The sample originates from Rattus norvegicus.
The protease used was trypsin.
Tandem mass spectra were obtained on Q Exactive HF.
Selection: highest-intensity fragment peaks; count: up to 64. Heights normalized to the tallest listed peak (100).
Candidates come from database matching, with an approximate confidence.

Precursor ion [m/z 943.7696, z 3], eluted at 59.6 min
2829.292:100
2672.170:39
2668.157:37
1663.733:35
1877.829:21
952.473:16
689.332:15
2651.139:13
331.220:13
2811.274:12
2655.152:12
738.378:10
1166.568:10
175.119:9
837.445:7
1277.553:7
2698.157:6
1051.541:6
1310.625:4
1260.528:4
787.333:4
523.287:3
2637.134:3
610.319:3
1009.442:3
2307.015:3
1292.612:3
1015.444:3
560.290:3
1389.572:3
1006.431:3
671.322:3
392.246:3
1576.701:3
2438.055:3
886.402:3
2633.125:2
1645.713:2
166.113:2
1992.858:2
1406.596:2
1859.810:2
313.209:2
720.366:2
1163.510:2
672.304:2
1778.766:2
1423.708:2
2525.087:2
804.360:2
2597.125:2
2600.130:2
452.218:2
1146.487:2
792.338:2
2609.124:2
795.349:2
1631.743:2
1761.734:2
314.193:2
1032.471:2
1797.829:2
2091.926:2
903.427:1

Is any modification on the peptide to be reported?
Yes. To be listed: a TMTpro tag on the N-terminus.

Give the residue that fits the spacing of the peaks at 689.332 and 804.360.
gap=115.028; residue=aspartate (D); residue mass=115.027

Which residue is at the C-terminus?
Arginine (R)

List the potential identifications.
(tmtpro)-SMSQVDVDSGIENMEVDENDRR
Confidence in the match: 99%

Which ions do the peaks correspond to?
166.11	y2^2+
175.12	y1
313.21	y2-H2O
314.19	y2-NH3
331.22	y2
392.25	b1
452.22	y7^2+
523.29	b2
560.29	y4
610.32	b3
671.32	y5-H2O
672.30	y5-NH3
689.33	y5
720.37	b4-H2O
738.38	b4
787.33	y6-NH3
804.36	y6
837.45	b5
886.40	y7-NH3
903.43	y7
952.47	b6
1015.44	y8-NH3
1032.47	y8
1051.54	b7
1146.49	y9-NH3
1163.51	y9
1166.57	b8
1260.53	y10-NH3
1277.55	y10
1292.61	b10-H2O
1310.63	b10
1389.57	y11-NH3
1406.60	y11
1423.71	b11
1576.70	y13
1645.71	y14-H2O
1663.73	y14
1761.73	y15-NH3
1778.77	y15
1797.83	b14
1859.81	y16-H2O
1877.83	y16
1992.86	y17
2091.93	y18
2307.02	y20
2438.06	y21
2829.29	p

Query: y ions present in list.
y1, y2, y4, y5, y6, y7, y8, y9, y10, y11, y13, y14, y15, y16, y17, y18, y20 and y21.

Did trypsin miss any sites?
The count is 1, after R21.

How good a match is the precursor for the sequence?
By calculation the m/z is 943.7699, which means an error of -0.3 ppm.

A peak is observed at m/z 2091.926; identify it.
It is y18 at m/z 2091.926: the last 18 residues (VDVDSGIENMEVDENDRR), charge 1+.